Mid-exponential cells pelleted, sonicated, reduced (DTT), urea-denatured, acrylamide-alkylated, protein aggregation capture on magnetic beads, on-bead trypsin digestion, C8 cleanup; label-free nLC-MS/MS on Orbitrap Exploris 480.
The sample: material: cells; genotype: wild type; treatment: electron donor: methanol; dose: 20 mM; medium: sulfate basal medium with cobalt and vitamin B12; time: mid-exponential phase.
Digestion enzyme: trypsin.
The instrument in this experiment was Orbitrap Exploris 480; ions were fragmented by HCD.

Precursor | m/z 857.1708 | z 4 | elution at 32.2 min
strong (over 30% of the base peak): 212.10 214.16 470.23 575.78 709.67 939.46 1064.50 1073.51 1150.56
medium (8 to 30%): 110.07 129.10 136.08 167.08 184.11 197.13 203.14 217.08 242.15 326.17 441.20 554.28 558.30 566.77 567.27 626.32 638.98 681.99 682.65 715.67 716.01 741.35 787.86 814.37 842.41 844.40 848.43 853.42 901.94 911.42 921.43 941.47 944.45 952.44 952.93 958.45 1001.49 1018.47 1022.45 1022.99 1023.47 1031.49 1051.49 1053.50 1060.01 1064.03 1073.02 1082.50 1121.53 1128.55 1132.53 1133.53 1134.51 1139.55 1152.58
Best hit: QITDLLDAAGM[Oxidation]KYHVYD[Dehydrated]ETIPNPTDENVHK (confidence 15%); or QITDLLD[Dehydrated]AAGM[Oxidation]KYHVYDETIPNPTDENVHK (confidence 10%); or QITDLLDAAGM[Oxidation]KYHVYDET[Dehydrated]IPNPTDENVHK (confidence 5%)
Assignments (best match): 110.07 -> H immonium, 129.10 -> y1-18, 136.08 -> Y immonium, 184.11 -> int PN-28, 212.10 -> int PN, 214.16 -> a2, 217.08 -> int TD, 242.15 -> b2, 326.17 -> b3-17, 441.20 -> b4-17, 470.23 -> y8^2, 554.28 -> b5-17, 566.77 -> y10-18^2, 567.27 -> y10-17^2, 575.78 -> y10^2, 626.32 -> y5, 741.35 -> y6, 842.41 -> y7, 939.46 -> y8, 952.44 -> y25^3, 958.45 -> b17-17^2, 1022.99 -> b18-17^2, 1031.49 -> b18^2, 1053.50 -> y9, 1073.02 -> b19-18^2, 1073.51 -> b19-17^2, 1128.55 -> b11-17, 1132.53 -> y10-18, 1133.53 -> y10-17, 1150.56 -> y10